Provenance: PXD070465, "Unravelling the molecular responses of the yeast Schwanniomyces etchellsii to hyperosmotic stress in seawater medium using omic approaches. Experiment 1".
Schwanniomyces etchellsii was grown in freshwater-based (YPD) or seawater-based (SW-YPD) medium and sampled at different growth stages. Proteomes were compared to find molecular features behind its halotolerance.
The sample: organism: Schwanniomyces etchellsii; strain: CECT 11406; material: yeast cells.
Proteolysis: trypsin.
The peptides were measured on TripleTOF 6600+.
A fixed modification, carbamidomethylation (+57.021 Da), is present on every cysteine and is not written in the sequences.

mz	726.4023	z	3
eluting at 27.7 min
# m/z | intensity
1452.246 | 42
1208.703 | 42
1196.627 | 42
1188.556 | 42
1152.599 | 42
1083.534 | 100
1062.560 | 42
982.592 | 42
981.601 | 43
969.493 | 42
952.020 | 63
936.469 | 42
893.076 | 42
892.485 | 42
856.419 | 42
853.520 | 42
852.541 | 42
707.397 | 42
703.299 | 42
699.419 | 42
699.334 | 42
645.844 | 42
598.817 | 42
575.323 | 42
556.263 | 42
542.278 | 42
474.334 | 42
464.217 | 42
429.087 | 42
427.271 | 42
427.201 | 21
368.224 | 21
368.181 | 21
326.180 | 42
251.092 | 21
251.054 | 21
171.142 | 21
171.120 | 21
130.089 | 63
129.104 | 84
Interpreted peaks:
  474.334 y4
  852.541 y7 +QLH
  1208.703 y10 +NLE
  856.419 b7
  969.493 b8 +L
  1083.534 b9 +N
  542.278 b9++
  1196.627 b10 +L
  598.817 b10++
  130.089 y1-NH3
  892.485 y15-NH3++
  464.217 internal FTSQ
Suggested sequence: KFTSQYTLNLEQLHTLIK
How sure: very likely, 90%
Modified residues: none
Monoisotopic mass: 2176.1892 Da
Bond coverage: 6 of 17
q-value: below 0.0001
Precursor neutral mass: 2176.185 Da